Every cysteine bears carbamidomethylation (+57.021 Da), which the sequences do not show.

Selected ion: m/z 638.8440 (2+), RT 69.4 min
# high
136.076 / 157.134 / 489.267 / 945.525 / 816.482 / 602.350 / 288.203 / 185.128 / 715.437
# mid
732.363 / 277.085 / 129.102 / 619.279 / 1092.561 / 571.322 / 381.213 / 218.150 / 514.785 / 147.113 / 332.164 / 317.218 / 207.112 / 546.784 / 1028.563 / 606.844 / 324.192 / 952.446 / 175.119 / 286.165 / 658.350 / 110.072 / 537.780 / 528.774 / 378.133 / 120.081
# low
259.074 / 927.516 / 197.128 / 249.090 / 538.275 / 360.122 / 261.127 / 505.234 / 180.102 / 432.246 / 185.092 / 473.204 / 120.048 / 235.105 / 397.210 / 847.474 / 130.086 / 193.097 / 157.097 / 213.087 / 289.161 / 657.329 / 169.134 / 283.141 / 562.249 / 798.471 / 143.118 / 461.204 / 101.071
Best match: ALM(+15.99)ETLLGDVAK, 0.99
Formula: C55H97N13O19S
Calculated monoisotopic mass: 1275.6744 Da
Error: -0.8 ppm
Share of listed intensity explained: 61%
Backbone bonds with an ion: 10 of 11
Fragment annotation: 129.102 -> y1-18, 130.086 -> y1-17, 147.113 -> y1, 157.134 -> a2, 185.128 -> b2, 218.150 -> y2, 249.090 -> M(+15.99)E-28 internal, 259.074 -> M(+15.99)E-18 internal, 261.127 -> LM(+15.99) internal, 277.085 -> M(+15.99)E internal, 317.218 -> y3, 332.164 -> b3, 360.122 -> M(+15.99)ET-18 internal, 378.133 -> M(+15.99)ET internal, 397.210 -> b4-64, 432.246 -> y4, 461.204 -> b4, 489.267 -> y5, 514.785 -> y10-64^2, 537.780 -> y10-18^2, 538.275 -> y10-17^2, 546.784 -> y10^2, 562.249 -> b5, 602.350 -> y6, 606.844 -> precursor-64^2, 657.329 -> b6-18, 715.437 -> y7, 798.471 -> y8-18, 816.482 -> y8, 927.516 -> y9-18, 945.525 -> y9, 1028.563 -> y10-64, 1092.561 -> y10

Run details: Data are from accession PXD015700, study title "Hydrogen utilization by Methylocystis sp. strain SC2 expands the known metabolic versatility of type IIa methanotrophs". Source species: Methylocystis hydrogenophila. Experimental condition: strain: SC2; material: cells. The proteins were cleaved with trypsin. Source instrument: Q Exactive.